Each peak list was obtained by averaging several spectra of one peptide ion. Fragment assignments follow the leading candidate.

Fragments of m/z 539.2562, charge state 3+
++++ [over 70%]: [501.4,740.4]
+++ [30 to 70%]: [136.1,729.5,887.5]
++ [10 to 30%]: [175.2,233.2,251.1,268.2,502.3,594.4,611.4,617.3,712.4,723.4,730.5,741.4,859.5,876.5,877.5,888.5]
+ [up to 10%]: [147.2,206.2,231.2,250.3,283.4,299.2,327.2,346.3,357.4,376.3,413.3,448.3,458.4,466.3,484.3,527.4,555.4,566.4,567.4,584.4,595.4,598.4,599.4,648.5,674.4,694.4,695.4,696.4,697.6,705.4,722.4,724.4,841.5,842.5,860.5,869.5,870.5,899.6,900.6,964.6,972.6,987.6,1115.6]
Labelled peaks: y1 175.2, y3 501.4, y3++ 251.1, y5 729.5, y6 876.5, b3 448.3, b4 611.4, b5 740.4, b6 887.5, b8 1115.6, y3-NH3 484.3, y4-H2O 598.4, y4-NH3 599.4, y7-H2O 987.6, b2-NH3 268.2, b4-NH3 594.4, b5-H2O 722.4, b5-NH3 723.4, b6-H2O 869.5, b6-NH3 870.5, y6-NH3 or a6 859.5, imm. Y 136.1, y3 M+1 502.3, b4-NH3 M+1 595.4, b5-NH3 M+1 724.4, y5 M+1 730.5, b5 M+1 741.4, y6 M+1 877.5, b6 M+1 888.5
First choice: QRYYEFLDYYR
ID confidence: secure
Mods: none
Calculated monoisotopic mass: 1614.7467 Da

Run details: This sample is of Zea mays origin. The technique used to fragment the peptides was HCD. Fragments were measured at unit resolution, so match them within 0.5 m/z.